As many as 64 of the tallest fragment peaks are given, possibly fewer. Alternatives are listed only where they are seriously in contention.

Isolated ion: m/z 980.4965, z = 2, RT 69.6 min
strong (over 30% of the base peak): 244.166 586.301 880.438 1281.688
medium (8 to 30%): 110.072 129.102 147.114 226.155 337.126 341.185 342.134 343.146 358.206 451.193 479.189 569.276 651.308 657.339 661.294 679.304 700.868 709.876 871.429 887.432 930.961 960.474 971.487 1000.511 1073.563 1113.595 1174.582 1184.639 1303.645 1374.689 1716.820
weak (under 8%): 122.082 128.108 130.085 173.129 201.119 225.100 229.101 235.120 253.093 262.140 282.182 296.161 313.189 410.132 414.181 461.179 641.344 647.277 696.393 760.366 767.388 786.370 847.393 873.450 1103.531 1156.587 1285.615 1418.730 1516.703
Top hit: VTPEDHPALLTEAPMNPK (confidence 99%)
Modifications: none
Precursor mass error: +0.7 ppm
Bond coverage: 15 of 17
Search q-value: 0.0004
Labelled peaks: 110.072 (imm H) | 129.102 (y1-H2O) | 130.085 (y1-NH3) | 147.114 (y1) | 173.129 (a2) | 225.100 (int(DH-CO)) | 226.155 (y2-H2O) | 229.101 (int(PM)) | 235.120 (int(HP)) | 244.166 (y2) | 253.093 (int(DH)) | 282.182 (int(PAL)) | 341.185 (y3-NH3) | 343.146 (int(PMN)) | 358.206 (y3) | 414.181 (int(APMN)) | 479.189 (int(PEDH)) | 569.276 (y5-NH3) | 586.301 (y5) | 641.344 (y12++) | 647.277 (int(PEDHPA)) | 651.308 (a6) | 657.339 (y6) | 661.294 (b6-H2O) | 679.304 (b6) | 700.868 (y13-H2O++) | 709.876 (y13++) | 767.388 (y14++) | 786.370 (y7) | 847.393 (b8) | 871.429 (y16-H2O++) | 880.438 (y16++) | 887.432 (y8) | 930.961 (y17++) | 960.474 (b9) | 971.487 (parent-H2O++) | 1000.511 (y9) | 1073.563 (b10) | 1113.595 (y10) | 1156.587 (b11-H2O) | 1184.639 (y11) | 1281.688 (y12) | 1303.645 (b12) | 1374.689 (b13) | 1418.730 (y13) | 1716.820 (b16)

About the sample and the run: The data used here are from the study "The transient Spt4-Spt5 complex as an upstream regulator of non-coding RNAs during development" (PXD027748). Taxonomy: Paramecium tetraurelia. Sample conditions: material: whole-cell extract; time: beginning of sexual cycle (meiosis); medium: WGP medium, then starved; extract: anti-FLAG immunoprecipitate. The peptides come from proteins digested with trypsin. The spectra were recorded on Q Exactive.